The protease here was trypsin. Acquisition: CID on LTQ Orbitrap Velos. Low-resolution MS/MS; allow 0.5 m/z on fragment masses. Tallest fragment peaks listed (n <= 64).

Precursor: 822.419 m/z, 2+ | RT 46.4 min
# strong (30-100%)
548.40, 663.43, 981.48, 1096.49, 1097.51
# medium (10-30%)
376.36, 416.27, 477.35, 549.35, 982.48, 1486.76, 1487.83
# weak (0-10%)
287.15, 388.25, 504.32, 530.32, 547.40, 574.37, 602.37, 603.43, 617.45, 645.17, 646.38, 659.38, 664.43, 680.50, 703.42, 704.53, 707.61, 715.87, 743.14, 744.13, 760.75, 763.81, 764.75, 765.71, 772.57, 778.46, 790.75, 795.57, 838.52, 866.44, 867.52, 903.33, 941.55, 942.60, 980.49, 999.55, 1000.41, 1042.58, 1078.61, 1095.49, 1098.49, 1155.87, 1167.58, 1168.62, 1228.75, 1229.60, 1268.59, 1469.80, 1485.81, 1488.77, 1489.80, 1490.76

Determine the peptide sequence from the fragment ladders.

The precursor m/z of 822.419 at charge 2+ translates to a neutral mass of 1642.823 Da.

y ladder from the C-terminus, baseline water + proton = 19.018:
y1 376.36: +357.34 = K(+229.16)
y2 477.35: +100.99 = T
y3 548.40: +71.05 = A
y4 663.43: +115.03 = D
y5 778.46: +115.03 = D
y6 941.55: +163.09 = Y
y7 1042.58: +101.03 = T
y8 1228.75: +186.17 = W
From the final y ion to the full peptide (MH+): 415.08 = a gap that could be W, or A + D, or E + G, or S + V, after taking off the terminal +229.16

Stepping through the b ions from the N-terminus, beginning from a proton (1.007):
b1 287.15: +286.14 = G with the terminal +229.16
b2 416.27: +129.12 = E
b3 602.37: +186.10 = W
b4 703.42: +101.05 = T
b5 866.44: +163.02 = Y
b6 981.48: +115.04 = D
b7 1096.49: +115.01 = D
b8 1167.58: +71.09 = A
b9 1268.59: +101.01 = T
Step from the final b ion to the whole peptide (MH+ - H2O): 357.23 = K(+229.16)

[TMT6plex]-GEWTYDDATK[TMT6plex] is the matched peptide, and its calculated mass is 1642.824 Da.

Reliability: 0.99
Assignments: b1 = 287.15, y1 = 376.36, a2 = 388.25, b2 = 416.27, y2 = 477.35, y3-H2O = 530.32, y3 = 548.40, y3+i = 549.35, a3 = 574.37, b3 = 602.37, b3+i = 603.43, y4-NH3 = 646.38, y4 = 663.43, y4+i = 664.43, b4 = 703.42, b4+i = 704.53, y5 = 778.46, a5 = 838.52, b5 = 866.44, b5+i = 867.52, y6 = 941.55, y6+i = 942.60, b6 = 981.48, b6+i = 982.48, y7 = 1042.58, b7-H2O = 1078.61, b7 = 1096.49, b7+i = 1097.51, b8 = 1167.58, b8+i = 1168.62, y8 = 1228.75, y8+i = 1229.60, b9 = 1268.59